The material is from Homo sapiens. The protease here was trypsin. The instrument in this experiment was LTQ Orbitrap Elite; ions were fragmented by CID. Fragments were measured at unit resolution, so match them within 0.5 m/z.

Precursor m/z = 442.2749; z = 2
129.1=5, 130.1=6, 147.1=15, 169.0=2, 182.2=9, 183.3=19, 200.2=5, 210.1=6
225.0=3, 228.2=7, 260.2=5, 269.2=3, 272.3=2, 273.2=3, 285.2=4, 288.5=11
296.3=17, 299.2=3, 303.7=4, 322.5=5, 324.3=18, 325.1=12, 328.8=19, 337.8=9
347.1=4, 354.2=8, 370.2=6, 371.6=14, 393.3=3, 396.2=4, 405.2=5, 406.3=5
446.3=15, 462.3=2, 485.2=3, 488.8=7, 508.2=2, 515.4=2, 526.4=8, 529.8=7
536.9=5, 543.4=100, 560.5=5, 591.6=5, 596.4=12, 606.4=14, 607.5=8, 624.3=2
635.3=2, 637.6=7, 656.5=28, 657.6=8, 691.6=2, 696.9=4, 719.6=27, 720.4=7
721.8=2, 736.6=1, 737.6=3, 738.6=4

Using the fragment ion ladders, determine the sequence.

Precursor at m/z 442.2749 and 2+, hence neutral mass 882.535 Da.

y series, reading in from the C-terminus, initial value water plus a proton (19.018):
y1 147.1: +128.1 = K/Q
y2 260.2: +113.1 = L/I
y3 446.3: +186.1 = W
y4 543.4: +97.1 = P
y5 656.5: +113.1 = L/I
The gap from the last y ion to the whole peptide (MH+) is 227.0, which corresponds to maybe A + R, or K/Q + V, or L/I + N; order not shown

We read the b series from the N-terminus, starting from a proton (1.007):
b2 228.2: +227.2 = maybe A + R, or K/Q + V, or L/I + N; order not shown
b? 624.3: +396.1 = an unresolved gap
Delta mass, final b ion to full peptide (MH+ minus water): 241.2 = maybe K/Q + L/I; order not shown

From these steps alone: (227.2 Da)LPWL(K/Q). Any L could be I.

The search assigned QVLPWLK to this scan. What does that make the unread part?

227.2: QV, 227.127 by calculation
Peptide mass: 882.533 Da (calculated).

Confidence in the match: very strong, 99%
Peak annotations: {"543.4": "y4", "656.5": "y5", "719.6": "b6-H2O", "328.8": "y5++", "324.3": "b3-NH3", "147.1": "y1", "446.3": "y3", "606.4": "b5-H2O", "596.4": "a5", "526.4": "y4-NH3", "657.6": "y5 M+1", "228.2": "b2", "210.1": "b2-H2O", "130.1": "y1-NH3", "200.2": "a2", "260.2": "y2", "738.6": "y6-NH3", "624.3": "b5"}